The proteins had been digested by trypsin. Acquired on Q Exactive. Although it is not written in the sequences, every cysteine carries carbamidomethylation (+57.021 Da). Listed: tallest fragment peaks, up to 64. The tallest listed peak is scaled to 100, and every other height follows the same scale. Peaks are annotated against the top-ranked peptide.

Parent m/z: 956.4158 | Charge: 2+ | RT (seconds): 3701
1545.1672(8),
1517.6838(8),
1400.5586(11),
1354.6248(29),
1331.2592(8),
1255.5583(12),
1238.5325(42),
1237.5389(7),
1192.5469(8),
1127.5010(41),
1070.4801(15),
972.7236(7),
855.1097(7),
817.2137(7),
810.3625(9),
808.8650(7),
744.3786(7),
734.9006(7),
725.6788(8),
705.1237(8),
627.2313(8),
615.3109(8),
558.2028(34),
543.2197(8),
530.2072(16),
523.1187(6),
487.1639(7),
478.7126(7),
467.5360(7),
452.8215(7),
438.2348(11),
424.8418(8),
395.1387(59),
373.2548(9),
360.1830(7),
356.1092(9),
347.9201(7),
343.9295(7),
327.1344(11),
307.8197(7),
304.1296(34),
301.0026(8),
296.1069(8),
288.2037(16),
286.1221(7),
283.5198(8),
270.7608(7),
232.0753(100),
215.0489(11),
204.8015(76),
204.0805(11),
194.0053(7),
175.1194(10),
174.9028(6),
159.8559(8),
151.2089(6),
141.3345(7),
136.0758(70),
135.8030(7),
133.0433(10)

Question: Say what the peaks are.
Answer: imm(C(cam)) at 133.0433, imm(Y) at 136.0758, a_2 at 204.0805, b_2 at 232.0753, int(YY) at 327.1344, b_3 at 395.1387, y_4 at 438.2348, int(CYY) at 487.1639, a_4 at 530.2072, b_4 at 558.2028, y_7 at 810.3625, y_9 at 1070.4801, y_10 at 1127.5010, y_11-H2O at 1237.5389, y_11-NH3 at 1238.5325, y_11 at 1255.5583, y_12 at 1354.6248, y_13 at 1517.6838

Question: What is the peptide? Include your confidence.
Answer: ACYYVQGPYNEESGFK, high